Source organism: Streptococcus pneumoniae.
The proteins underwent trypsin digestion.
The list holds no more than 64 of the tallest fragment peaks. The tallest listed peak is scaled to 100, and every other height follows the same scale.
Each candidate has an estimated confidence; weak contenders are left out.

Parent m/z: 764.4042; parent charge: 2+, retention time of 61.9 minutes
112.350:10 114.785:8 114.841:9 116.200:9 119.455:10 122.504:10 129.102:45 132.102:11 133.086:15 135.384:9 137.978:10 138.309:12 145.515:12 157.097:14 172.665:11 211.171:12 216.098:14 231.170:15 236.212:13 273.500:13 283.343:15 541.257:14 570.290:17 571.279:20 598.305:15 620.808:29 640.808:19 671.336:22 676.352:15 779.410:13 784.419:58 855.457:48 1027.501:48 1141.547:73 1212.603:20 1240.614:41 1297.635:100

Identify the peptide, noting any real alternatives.
KQLDEGLAGDNVGVL 0.99

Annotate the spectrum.
1297.64 → b13
1141.55 → b11
784.42 → b7
855.46 → b8
1027.50 → b10
129.10 → int VG-CO
1240.61 → b12
620.81 → b12++
671.34 → b6
571.28 → b11++
640.81 → b13-NH3++
231.17 → y2
157.10 → int VG
132.10 → y1